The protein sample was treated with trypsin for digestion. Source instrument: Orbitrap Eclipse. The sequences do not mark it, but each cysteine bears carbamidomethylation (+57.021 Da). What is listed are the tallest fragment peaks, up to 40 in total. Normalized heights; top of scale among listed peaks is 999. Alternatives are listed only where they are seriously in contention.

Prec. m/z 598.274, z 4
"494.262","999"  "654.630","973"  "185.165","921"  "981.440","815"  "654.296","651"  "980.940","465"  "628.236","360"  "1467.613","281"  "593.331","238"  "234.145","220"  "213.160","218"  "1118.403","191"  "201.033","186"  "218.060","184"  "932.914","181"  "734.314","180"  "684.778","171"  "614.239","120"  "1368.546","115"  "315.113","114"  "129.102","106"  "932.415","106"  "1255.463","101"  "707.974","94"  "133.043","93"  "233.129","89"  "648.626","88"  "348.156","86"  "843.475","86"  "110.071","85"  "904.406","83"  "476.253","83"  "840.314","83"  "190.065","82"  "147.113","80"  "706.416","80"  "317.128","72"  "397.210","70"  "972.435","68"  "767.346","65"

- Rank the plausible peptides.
  LVGCPGCLCHDYDHIVPYSK [very strong, 99%]

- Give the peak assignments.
  110.071 = Imm-H | 129.102 = y1-H2O+ | 133.043 = Imm-C(cam) | 147.113 = y1+ | 185.165 = a2+ | 190.065 = int. GC-CO | 213.160 = b2+ | 218.060 = int. GC | 234.145 = y2+ | 315.113 = int. GCP | 317.128 = int. VGC | 348.156 = int. PYS | 397.210 = y3+ | 476.253 = y4-H2O+ | 494.262 = y4+ | 593.331 = y5+ | 654.296 = y16+++ | 654.630 = y16+++ 13C | 706.416 = y6+ | 767.346 = y12++ | 843.475 = y7+ | 932.415 = y15++ | 932.914 = y15++ 13C | 972.435 = y16-NH3++ | 980.940 = y16++ | 981.440 = y16++ 13C

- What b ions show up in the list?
  b2.